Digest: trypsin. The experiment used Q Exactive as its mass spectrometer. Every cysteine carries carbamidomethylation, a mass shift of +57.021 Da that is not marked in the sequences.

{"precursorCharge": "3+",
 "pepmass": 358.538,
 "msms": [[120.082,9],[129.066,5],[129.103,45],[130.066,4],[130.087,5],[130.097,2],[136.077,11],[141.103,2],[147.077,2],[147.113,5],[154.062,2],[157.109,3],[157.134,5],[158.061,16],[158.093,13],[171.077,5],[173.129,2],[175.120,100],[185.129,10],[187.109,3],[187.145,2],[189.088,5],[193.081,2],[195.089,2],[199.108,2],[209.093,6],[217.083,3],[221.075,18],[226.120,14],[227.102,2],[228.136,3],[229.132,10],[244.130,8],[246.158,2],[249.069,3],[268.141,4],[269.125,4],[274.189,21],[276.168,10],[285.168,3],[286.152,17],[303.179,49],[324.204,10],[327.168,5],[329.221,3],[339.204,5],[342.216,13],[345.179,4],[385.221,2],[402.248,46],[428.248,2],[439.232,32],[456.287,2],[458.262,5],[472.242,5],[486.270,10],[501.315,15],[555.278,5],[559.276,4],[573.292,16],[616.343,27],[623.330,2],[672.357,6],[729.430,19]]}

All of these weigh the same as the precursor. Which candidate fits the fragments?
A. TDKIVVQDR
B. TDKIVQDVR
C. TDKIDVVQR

Result: C, TDKIDVVQR. b and y ions with a match: 6 for A, 7 for B and 11 for C.

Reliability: high
Annotation:
mz,ion
175.120,y1 +R
303.179,y2 +Q
402.248,y3 +V
501.315,y4 +V
616.343,y5 +D
729.430,y6 +I
217.083,b2 +TD
345.179,b3 +K
458.262,b4 +I
573.292,b5 +D
672.357,b6 +V
157.109,y1-18
158.093,y1-17
285.168,y2-18
286.152,y2-17
385.221,y3-17
327.168,b3-18
555.278,b5-18
189.088,a2
228.136,internal VQ
244.130,internal DK
456.287,internal KIDV
472.242,internal DKID